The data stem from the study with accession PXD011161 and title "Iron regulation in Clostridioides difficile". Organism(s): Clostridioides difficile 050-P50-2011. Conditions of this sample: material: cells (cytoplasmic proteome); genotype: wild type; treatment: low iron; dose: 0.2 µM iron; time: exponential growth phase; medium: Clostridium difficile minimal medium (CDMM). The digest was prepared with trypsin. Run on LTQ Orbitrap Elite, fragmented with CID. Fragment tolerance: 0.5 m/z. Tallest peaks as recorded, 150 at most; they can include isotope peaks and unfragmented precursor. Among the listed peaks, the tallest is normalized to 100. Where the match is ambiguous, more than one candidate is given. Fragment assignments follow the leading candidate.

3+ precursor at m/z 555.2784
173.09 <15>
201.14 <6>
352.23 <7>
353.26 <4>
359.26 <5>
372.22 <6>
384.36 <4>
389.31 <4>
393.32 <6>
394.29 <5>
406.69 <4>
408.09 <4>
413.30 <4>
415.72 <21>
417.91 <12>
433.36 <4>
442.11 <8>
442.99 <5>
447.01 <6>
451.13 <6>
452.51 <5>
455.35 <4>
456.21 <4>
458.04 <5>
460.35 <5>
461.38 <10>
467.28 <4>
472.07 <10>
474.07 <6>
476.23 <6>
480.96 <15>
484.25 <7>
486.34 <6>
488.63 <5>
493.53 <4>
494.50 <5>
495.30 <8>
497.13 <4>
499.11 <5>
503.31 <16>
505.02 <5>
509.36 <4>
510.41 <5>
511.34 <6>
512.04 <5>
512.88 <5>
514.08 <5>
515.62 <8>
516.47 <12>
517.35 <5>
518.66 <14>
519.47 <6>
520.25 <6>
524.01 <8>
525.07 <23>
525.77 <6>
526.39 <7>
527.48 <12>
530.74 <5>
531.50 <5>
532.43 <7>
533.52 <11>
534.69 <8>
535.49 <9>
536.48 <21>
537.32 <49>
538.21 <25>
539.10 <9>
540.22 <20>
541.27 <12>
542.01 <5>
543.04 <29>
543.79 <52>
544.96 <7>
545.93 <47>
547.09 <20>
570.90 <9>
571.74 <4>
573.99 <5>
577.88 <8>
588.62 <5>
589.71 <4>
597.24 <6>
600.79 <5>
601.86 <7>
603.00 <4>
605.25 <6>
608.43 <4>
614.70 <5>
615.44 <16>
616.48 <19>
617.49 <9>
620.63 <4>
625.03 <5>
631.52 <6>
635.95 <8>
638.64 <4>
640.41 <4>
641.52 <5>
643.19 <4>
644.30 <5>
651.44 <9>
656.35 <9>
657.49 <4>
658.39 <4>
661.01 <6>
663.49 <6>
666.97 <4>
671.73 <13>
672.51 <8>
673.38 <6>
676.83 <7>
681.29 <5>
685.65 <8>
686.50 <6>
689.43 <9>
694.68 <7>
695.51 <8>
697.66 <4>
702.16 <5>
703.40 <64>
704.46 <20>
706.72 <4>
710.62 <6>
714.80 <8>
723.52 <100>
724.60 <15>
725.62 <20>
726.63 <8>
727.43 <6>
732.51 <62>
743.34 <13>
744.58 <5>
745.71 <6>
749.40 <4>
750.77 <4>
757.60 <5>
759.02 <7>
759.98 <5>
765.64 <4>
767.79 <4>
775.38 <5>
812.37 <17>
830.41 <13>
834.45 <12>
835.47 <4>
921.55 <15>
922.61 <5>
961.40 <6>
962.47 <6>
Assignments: 389.31 is y3 +IEK | 503.31 is y4 +N | 616.48 is y5 +L | 703.40 is y6 +S | 834.45 is y7 +M | 417.91 is y7++ | 921.55 is y8 +S | 461.38 is y8++ | 732.51 is y13++ | 201.14 is b2 +SI | 615.44 is b6 | 743.34 is b7 +Q | 830.41 is b8 +S | 415.72 is b8++ | 961.40 is b9 +M | 723.52 is y13-H2O++ | 812.37 is b8-H2O | 173.09 is a2 | 525.07 is b10++ or y9++ | 704.46 is y6 isotope | 835.47 is y7 isotope | 922.61 is y8 isotope
Candidate peptides:
- SIDDLAQSMSLNIEK [99%]
PTMs: none
Theoretical neutral mass: 1662.8135 Da
From protein: Cd(2+)-exporting ATPase (copA_2, A0AB74R8D6)
Protein positions: 183-197
Residues the ladder does not order: S1-I2, D3-A6, I13-K15